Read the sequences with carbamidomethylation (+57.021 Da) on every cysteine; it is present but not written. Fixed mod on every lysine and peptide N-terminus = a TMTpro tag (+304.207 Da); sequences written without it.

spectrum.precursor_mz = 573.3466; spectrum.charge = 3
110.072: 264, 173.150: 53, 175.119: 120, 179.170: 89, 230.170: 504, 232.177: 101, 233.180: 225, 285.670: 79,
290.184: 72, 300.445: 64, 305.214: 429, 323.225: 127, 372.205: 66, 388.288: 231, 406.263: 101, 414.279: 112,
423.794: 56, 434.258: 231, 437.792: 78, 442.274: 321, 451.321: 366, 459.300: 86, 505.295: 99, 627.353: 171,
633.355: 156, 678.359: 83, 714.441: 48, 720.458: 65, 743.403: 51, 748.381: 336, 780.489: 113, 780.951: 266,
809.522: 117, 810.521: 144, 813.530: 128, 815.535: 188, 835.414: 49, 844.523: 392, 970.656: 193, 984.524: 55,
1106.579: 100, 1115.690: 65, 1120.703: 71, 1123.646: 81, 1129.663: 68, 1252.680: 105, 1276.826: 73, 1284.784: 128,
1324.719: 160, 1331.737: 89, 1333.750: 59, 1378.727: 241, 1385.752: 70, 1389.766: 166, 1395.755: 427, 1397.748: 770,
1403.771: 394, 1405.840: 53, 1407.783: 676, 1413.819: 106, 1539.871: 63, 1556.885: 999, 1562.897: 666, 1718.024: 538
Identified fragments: 451.321 -> y1+ +K, 970.656 -> y3+ +SK, 1284.784 -> y6+ +AQD, 434.258 -> b1+ +E, 505.295 -> b2+ +A, 633.355 -> b3+ +Q, 748.381 -> b4+ +D, 835.414 -> b5+ +S, 406.263 -> a1+, 1718.024 -> precursor+, 305.214 -> cleaved tag
Candidates, best first: {"EAQDSKK": "90%"}
Mods: only the fixed ones; Elemental formula: C56[13C]21H131N13[15N]6O23; Theoretical neutral mass: 1717.0192 Da; Cleavages seen: 6 of 6; Residues whose order the peaks leave open: none

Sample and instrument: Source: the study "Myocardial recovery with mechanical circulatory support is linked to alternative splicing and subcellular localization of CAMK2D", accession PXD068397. Sample from Homo sapiens. Proteins were digested with trypsin. MS used: Q Exactive HF-X. Where isotope peaks gave a fragment's charge, it was converted to its singly charged m/z.